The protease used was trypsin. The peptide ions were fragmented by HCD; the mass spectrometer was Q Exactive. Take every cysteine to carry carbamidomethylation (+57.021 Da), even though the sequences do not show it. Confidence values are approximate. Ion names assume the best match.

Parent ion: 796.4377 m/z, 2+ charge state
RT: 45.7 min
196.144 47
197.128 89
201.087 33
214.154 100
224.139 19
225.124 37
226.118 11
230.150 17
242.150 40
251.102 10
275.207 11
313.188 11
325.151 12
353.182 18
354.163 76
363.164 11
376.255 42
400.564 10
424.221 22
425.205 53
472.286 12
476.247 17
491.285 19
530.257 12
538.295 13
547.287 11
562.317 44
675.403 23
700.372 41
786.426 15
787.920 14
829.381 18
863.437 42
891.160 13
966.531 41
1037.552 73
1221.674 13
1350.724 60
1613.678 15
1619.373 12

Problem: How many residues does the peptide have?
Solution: 14 amino acid residues.

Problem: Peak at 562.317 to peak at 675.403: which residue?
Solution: The spacing comes out at 113.086. That corresponds to leucine or isoleucine (L/I), residue mass 113.084.

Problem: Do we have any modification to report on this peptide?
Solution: Negative.

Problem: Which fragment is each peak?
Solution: y2 +KK (275.21), y3 +T (376.26), y4 +D (491.29), y5 +A (562.32), y6 +I (675.40), y8 +YQ (966.53), y9 +A (1037.55), y11 +AL (1221.67), y12 +E (1350.72), b2 +QI (242.15), y7-NH3 (786.43), b2-H2O (224.14), b2-NH3 (225.12), b3-H2O (353.18), b3-NH3 (354.16), b4-H2O (424.22), b4-NH3 (425.21), b5-NH3 (538.30), a2 (214.15), precursor-NH3^2 (787.92), internal EA (201.09), internal TK (230.15), internal QIA (313.19), internal AYQ (363.16), internal LAYQ (476.25)

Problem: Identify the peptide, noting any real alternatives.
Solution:
1. QIEALAYQIADTKK (confidence 99%)